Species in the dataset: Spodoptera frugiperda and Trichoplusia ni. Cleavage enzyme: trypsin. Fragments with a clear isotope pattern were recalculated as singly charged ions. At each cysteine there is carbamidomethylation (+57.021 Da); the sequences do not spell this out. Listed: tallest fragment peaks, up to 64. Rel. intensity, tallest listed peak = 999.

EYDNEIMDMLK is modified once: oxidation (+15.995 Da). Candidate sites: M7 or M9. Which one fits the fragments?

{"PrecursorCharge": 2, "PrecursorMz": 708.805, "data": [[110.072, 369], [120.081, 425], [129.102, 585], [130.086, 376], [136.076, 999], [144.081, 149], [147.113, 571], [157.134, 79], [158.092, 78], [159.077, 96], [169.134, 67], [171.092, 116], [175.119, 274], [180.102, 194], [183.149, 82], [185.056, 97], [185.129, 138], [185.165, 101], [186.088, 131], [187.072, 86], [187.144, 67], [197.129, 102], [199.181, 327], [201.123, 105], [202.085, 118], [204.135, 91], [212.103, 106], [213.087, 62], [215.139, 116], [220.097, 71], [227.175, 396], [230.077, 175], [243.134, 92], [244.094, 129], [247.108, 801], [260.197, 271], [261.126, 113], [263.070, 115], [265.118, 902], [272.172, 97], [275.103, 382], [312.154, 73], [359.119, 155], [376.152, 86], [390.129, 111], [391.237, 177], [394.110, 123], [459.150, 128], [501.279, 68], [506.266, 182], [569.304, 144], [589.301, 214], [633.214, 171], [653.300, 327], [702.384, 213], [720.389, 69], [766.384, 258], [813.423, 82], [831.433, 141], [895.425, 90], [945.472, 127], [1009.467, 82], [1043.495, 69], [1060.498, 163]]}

The site is M7: EYDNEIM[Oxidation]DMLK. M7 accounts for y3 at 391.237 and y4 at 506.266, which M9 cannot do.

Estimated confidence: secure
Matched peaks:
  136.076 immonium Y
  265.118 a2
  129.102 y1-H2O
  147.113 y1
  275.103 b2-H2O
  130.086 y1-NH3
  653.300 y5
  260.197 y2
  766.384 y6
  589.301 y5-CH4SO
  702.384 y6-CH4SO
  506.266 y4
  391.237 y3
  633.214 b5-H2O
  1060.498 y9-CH4SO
  359.119 internal-DNE
  831.433 y7-CH4SO
  945.472 y8-CH4SO
  394.110 internal-M[Oxidation]DM
  390.129 b3-H2O
  895.425 y7
  376.152 internal-IM[Oxidation]D
  1009.467 y8